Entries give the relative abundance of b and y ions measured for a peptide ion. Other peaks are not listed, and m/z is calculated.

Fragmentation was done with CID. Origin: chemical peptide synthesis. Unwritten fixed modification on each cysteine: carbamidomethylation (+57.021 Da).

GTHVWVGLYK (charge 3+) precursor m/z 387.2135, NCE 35
1) 147.113, 3 "y1"
2) 212.134, 1 "y3(2+)"
3) 240.644, 15 "y4(2+)"
4) 290.179, 11 "y5(2+)"
5) 291.145, 20 "b5(2+)"
6) 296.135, 3 "b3"
7) 310.176, 14 "y2"
8) 340.679, 68 "b6(2+)"
9) 369.190, 20 "b7(2+)"
10) 395.204, 3 "b4"
11) 423.260, 11 "y3"
12) 425.732, 5 "b8(2+)"
13) 432.753, 1 "y7(2+)"
14) 480.282, 100 "y4"
15) 501.282, 3 "y8(2+)"
16) 551.806, 6 "y9(2+)"
17) 579.350, 10 "y5"
18) 581.283, 12 "b5"
19) 680.352, 8 "b6"

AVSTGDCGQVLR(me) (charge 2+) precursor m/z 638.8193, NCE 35
1) 189.135, 4 "y1"
2) 258.145, 2 "b3"
3) 302.219, 9 "y2"
4) 359.193, 1 "b4"
5) 401.287, 9 "y3"
6) 416.214, 1 "b5"
7) 431.216, 2 "y7(2+)"
8) 459.727, 6 "y8(2+)"
9) 510.251, 25 "y9(2+)"
10) 529.346, 5 "y4"
11) 531.241, 8 "b6"
12) 553.767, 100 "y10(2+)"
13) 586.367, 13 "y5"
14) 603.301, 6 "y11(2+)"
15) 691.272, 2 "b7"
16) 746.398, 15 "y6"
17) 748.293, 2 "b8"
18) 861.425, 12 "y7"
19) 876.352, 9 "b9"
20) 918.446, 30 "y8"
21) 975.420, 6 "b10"
22) 1019.494, 11 "y9"
23) 1088.504, 7 "b11"
24) 1106.526, 14 "y10"

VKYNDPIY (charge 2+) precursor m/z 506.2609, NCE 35
1) 182.081, 40 "y1"
2) 228.171, 6 "b2"
3) 295.165, 2 "y2"
4) 359.182, 4 "b6(2+)"
5) 391.234, 4 "b3"
6) 392.218, 45 "y3"
7) 415.724, 9 "b7(2+)"
8) 456.727, 15 "y7(2+)"
9) 620.304, 30 "b5"
10) 621.288, 8 "y5"
11) 717.357, 6 "b6"
12) 784.351, 15 "y6"
13) 830.441, 100 "b7"
14) 912.446, 2 "y7"

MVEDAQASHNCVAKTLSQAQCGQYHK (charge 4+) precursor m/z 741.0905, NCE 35
1) 231.116, 2 "b2"
2) 447.235, 1 "y3"
3) 622.245, 2 "b11(2+)"
4) 632.315, 3 "y5"
5) 674.281, 1 "b6"
6) 681.319, 2 "b19(3+)"
7) 707.298, 1 "b13(2+)"
8) 710.836, 5 "y12(2+)"
9) 724.005, 4 "b20(3+)"
10) 763.360, 6 "y20(3+)"
11) 774.883, 2 "y13(2+)"
12) 777.349, 1 "b21(3+)"
13) 792.346, 5 "y6"
14) 806.046, 5 "y21(3+)"
15) 810.402, 3 "y14(2+)"
16) 829.725, 13 "y22(3+)"
17) 868.068, 19 "y23(3+)"
18) 893.397, 2 "b24(3+)"
19) 911.082, 100 "y24(3+)"
20) 920.404, 3 "y7"
21) 921.927, 2 "b17(2+)"
22) 939.083, 5 "b25(3+)"
23) 939.951, 5 "y16(2+)"
24) 944.105, 14 "y25(3+)"
25) 985.957, 2 "b18(2+)"
26) 991.441, 2 "y8"
27) 996.973, 2 "y17(2+)"
28) 1085.504, 1 "b20(2+)"
29) 1109.018, 1 "y19(2+)"

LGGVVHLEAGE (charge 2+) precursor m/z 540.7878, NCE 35
1) 171.113, 6 "b2"
2) 205.082, 31 "y2"
3) 228.134, 9 "b3"
4) 276.119, 42 "y3"
5) 282.169, 3 "b6(2+)"
6) 327.203, 13 "b4"
7) 328.156, 5 "y6(2+)"
8) 338.711, 2 "b7(2+)"
9) 377.690, 2 "y7(2+)"
10) 403.232, 5 "b8(2+)"
11) 405.162, 9 "y4"
12) 426.271, 15 "b5"
13) 427.224, 15 "y8(2+)"
14) 438.751, 10 "b9(2+)"
15) 455.735, 13 "y9(2+)"
16) 467.261, 23 "b10(2+)"
17) 484.246, 27 "y10(2+)"
18) 518.246, 38 "y5"
19) 563.330, 20 "b6"
20) 655.305, 36 "y6"
21) 676.414, 29 "b7"
22) 754.373, 56 "y7"
23) 805.457, 100 "b8"
24) 853.441, 5 "y8"
25) 876.494, 93 "b9"
26) 910.463, 24 "y9"
27) 933.515, 53 "b10"
28) 967.484, 22 "y10"

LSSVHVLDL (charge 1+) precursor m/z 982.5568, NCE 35
1) 524.283, 30 "b5"
2) 596.340, 33 "y5"
3) 623.351, 93 "b6"
4) 695.409, 7 "y6"
5) 736.435, 69 "b7"
6) 782.441, 9 "y7"
7) 851.462, 100 "b8"
8) 869.473, 5 "y8"

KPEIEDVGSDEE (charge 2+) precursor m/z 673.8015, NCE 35
1) 226.155, 34 "b2"
2) 277.103, 6 "y2"
3) 355.198, 3 "b3"
4) 392.130, 7 "y3"
5) 434.724, 1 "b8(2+)"
6) 468.282, 16 "b4"
7) 478.240, 10 "b9(2+)"
8) 479.162, 7 "y4"
9) 536.183, 53 "y5"
10) 597.324, 19 "b5"
11) 600.275, 42 "b11(2+)"
12) 635.252, 18 "y6"
13) 712.351, 24 "b6"
14) 750.279, 13 "y7"
15) 811.420, 100 "b7"
16) 868.441, 24 "b8"
17) 879.321, 10 "y8"
18) 955.473, 32 "b9"
19) 992.405, 3 "y9"
20) 1070.500, 34 "b10"
21) 1121.448, 2 "y10"
22) 1199.543, 33 "b11"

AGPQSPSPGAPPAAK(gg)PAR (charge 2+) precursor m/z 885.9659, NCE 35
1) 343.209, 11 "y3"
2) 354.177, 2 "b4"
3) 441.209, 6 "b5"
4) 496.785, 2 "y9(2+)"
5) 538.262, 2 "b6"
6) 573.823, 5 "y11(2+)"
7) 585.347, 7 "y4"
8) 625.294, 7 "b7"
9) 656.384, 5 "y5"
10) 665.865, 11 "y13(2+)"
11) 709.381, 5 "y14(2+)"
12) 722.347, 3 "b8"
13) 727.421, 1 "y6"
14) 773.410, 2 "y15(2+)"
15) 779.368, 3 "b9"
16) 821.937, 37 "y16(2+)"
17) 824.474, 5 "y7"
18) 850.405, 50 "b10"
19) 921.526, 100 "y8"
20) 947.458, 1 "b11"
21) 992.564, 5 "y9"
22) 1049.585, 3 "y10"
23) 1115.548, 2 "b13"
24) 1146.638, 35 "y11"
25) 1186.585, 4 "b14"
26) 1233.670, 5 "y12"
27) 1330.723, 52 "y13"
28) 1417.755, 9 "y14"
29) 1428.723, 13 "b15"
30) 1596.813, 2 "b17"

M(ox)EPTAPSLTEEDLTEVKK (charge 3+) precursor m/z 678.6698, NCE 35
1) 277.085, 5 "b2"
2) 503.319, 3 "y4"
3) 546.223, 1 "b5"
4) 643.276, 1 "b6"
5) 744.893, 7 "y13(2+)"
6) 780.412, 1 "y14(2+)"
7) 830.936, 2 "y15(2+)"
8) 832.477, 1 "y7"
9) 879.462, 100 "y16(2+)"
10) 944.439, 2 "b9"

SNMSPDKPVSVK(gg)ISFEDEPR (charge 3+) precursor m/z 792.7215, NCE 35
1) 272.172, 24 "y2"
2) 323.146, 3 "y5(2+)"
3) 333.123, 4 "b3"
4) 380.668, 2 "b7(2+)"
5) 396.680, 2 "y6(2+)"
6) 401.214, 12 "y3"
7) 420.155, 8 "b4"
8) 429.195, 6 "b8(2+)"
9) 440.196, 1 "y7(2+)"
10) 478.729, 2 "b9(2+)"
11) 496.738, 4 "y8(2+)"
12) 516.241, 13 "y4"
13) 517.208, 6 "b5"
14) 571.779, 3 "b11(2+)"
15) 617.807, 24 "y9(2+)"
16) 632.234, 5 "b6"
17) 645.284, 20 "y5"
18) 667.341, 12 "y10(2+)"
19) 692.848, 12 "b12(2+)"
20) 710.857, 17 "y11(2+)"
21) 749.390, 16 "b13(2+)"
22) 760.329, 33 "b7"
23) 808.918, 8 "y13(2+)"
24) 857.382, 2 "b8"
25) 866.440, 9 "b15(2+)"
26) 872.965, 15 "y14(2+)"
27) 879.384, 100 "y7"
28) 930.479, 10 "y15(2+)"
29) 956.451, 17 "b9"
30) 979.005, 47 "y16(2+)"
31) 988.475, 18 "b17(2+)"
32) 992.468, 52 "y8"
33) 1022.521, 47 "y17(2+)"
34) 1043.483, 10 "b10"
35) 1052.996, 22 "b18(2+)"
36) 1088.041, 16 "y18(2+)"
37) 1101.523, 2 "b19(2+)"
38) 1142.551, 36 "b11"
39) 1145.063, 2 "y19(2+)"
40) 1234.606, 9 "y9"
41) 1384.689, 3 "b12"

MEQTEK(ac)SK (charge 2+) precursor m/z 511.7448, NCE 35
1) 147.113, 3 "y1"
2) 234.145, 16 "y2"
3) 261.090, 43 "b2"
4) 267.150, 2 "y4(2+)"
5) 317.674, 16 "y5(2+)"
6) 381.703, 18 "y6(2+)"
7) 389.149, 18 "b3"
8) 395.176, 3 "b6(2+)"
9) 404.250, 23 "y3"
10) 438.692, 10 "b7(2+)"
11) 446.225, 24 "y7(2+)"
12) 490.197, 43 "b4"
13) 533.293, 16 "y4"
14) 619.239, 12 "b5"
15) 634.341, 59 "y5"
16) 762.399, 100 "y6"
17) 789.345, 10 "b6"
18) 876.377, 12 "b7"
19) 891.442, 20 "y7"

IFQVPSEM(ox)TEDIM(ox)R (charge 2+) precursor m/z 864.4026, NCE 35
1) 261.160, 2 "b2"
2) 389.218, 22 "b3"
3) 435.238, 1 "y3"
4) 488.287, 15 "b4"
5) 550.265, 3 "y4"
6) 620.763, 13 "y10(2+)"
7) 670.297, 5 "y11(2+)"
8) 679.308, 1 "y5"
9) 734.326, 7 "y12(2+)"
10) 780.356, 2 "y6"
11) 801.414, 1 "b7"
12) 807.861, 2 "y13(2+)"
13) 927.391, 3 "y7"
14) 948.450, 1 "b8"
15) 1056.434, 2 "y8"
16) 1143.466, 3 "y9"
17) 1178.540, 2 "b10"
18) 1240.518, 100 "y10"
19) 1339.587, 10 "y11"

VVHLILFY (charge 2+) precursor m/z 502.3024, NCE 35
1) 182.081, 41 "y1"
2) 329.150, 60 "y2"
3) 336.203, 1 "b3"
4) 411.765, 19 "b7(2+)"
5) 442.234, 17 "y3"
6) 449.287, 5 "b4"
7) 555.318, 2 "y4"
8) 562.371, 25 "b5"
9) 668.402, 2 "y5"
10) 675.455, 68 "b6"
11) 805.461, 1 "y6"
12) 822.524, 100 "b7"

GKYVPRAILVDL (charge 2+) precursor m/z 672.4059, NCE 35
1) 247.129, 5 "y2"
2) 346.197, 2 "y3"
3) 349.187, 4 "b3"
4) 400.255, 1 "y7(2+)"
5) 443.269, 2 "b8(2+)"
6) 448.255, 17 "b4"
7) 448.782, 5 "y8(2+)"
8) 459.281, 3 "y4"
9) 498.316, 3 "y9(2+)"
10) 499.811, 70 "b9(2+)"
11) 545.308, 2 "b5"
12) 549.345, 41 "b10(2+)"
13) 572.365, 3 "y5"
14) 579.848, 3 "y10(2+)"
15) 606.859, 100 "b11(2+)"
16) 643.403, 8 "y6"
17) 643.895, 17 "y11(2+)"
18) 701.409, 3 "b6"
19) 772.446, 7 "b7"
20) 799.504, 2 "y7"
21) 885.531, 17 "b8"
22) 896.556, 53 "y8"
23) 995.625, 15 "y9"
24) 998.615, 19 "b9"
25) 1097.683, 15 "b10"
26) 1158.688, 23 "y10"
27) 1212.710, 2 "b11"